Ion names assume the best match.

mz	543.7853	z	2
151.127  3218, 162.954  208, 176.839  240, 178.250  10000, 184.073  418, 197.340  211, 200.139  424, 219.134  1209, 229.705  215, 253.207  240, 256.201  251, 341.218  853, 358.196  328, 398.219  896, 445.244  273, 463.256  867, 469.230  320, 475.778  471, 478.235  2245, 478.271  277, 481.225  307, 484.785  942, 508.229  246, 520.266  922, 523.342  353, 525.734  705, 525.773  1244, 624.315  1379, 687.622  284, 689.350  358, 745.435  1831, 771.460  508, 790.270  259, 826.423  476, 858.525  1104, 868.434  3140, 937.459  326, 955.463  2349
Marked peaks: 868.434 b7; 955.463 b8; 478.235 b8++; 624.315 b5; 219.134 y2; 398.219 b3; 463.256 y4; 689.350 y6; 937.459 b8-H2O; 469.230 b8-H2O++; 445.244 y4-H2O
ID: FLHPEPFSI
ID confidence: firm, 99%
Lower-ranked matches: none close
Formula: C54H75N11O13
Theoretical neutral mass: 1085.5546 Da
Precursor mass error: +1.3 ppm
Matched intensity: 33%
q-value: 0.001
Source protein: Long-chain-fatty-acid--CoA ligase 5 (ACSL5, Q9ULC5)
Protein positions: 642-650
Taxon: Homo sapiens
Observed mass: 1085.556 Da
Order not shown by the fragments: F1-H3, P4-E5, P6-F7

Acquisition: The sample under study is from Homo sapiens. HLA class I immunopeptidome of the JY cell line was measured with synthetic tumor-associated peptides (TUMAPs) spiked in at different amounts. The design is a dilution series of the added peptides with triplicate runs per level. Sample conditions: strain: JY cell line. Measurement was carried out with no protease digestion. Fragmentation = CID.